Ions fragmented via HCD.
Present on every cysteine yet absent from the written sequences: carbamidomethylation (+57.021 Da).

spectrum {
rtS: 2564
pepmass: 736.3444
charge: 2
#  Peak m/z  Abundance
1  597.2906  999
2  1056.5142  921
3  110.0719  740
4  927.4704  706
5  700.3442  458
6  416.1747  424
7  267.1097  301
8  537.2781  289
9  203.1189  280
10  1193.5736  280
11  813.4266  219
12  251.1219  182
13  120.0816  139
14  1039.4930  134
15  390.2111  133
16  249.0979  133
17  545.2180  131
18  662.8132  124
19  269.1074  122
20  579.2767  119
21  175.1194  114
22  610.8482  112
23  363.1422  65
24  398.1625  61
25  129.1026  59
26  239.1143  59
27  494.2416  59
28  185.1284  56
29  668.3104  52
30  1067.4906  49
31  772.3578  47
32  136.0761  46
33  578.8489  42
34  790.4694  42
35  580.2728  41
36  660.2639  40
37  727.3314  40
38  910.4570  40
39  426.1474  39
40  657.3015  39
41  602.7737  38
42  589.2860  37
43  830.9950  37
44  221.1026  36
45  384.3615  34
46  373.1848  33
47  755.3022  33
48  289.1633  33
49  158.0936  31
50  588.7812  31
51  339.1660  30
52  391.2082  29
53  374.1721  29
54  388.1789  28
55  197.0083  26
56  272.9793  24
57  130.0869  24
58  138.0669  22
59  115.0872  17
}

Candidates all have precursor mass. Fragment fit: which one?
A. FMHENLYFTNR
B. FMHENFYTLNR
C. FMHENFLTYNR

Option A, FMHENLYFTNR.

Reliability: 99%
Annotation:
- imm H, 110.0719
- imm F, 120.0816
- imm Y, 136.0761
- y(1)-NH3, 158.0936
- y(1), 175.1194
- int(HE-CO), 239.1143
- int(HE-H2O), 249.0979
- a(2), 251.1219
- int(HE), 267.1097
- int(MH), 269.1074
- y(2), 289.1633
- y(3)-NH3, 373.1848
- a(3), 388.1789
- y(3), 390.2111
- b(3)-H2O, 398.1625
- b(3), 416.1747
- y(4), 537.2781
- b(4), 545.2180
- y(9)-NH3²⁺, 588.7812
- y(9)-NH3²⁺ isotope, 589.2860
- y(9)²⁺, 597.2906
- y(10)²⁺, 662.8132
- y(5), 700.3442
- y(6), 813.4266
- y(7), 927.4704
- y(8)-NH3, 1039.4930
- y(8), 1056.5142
- y(9), 1193.5736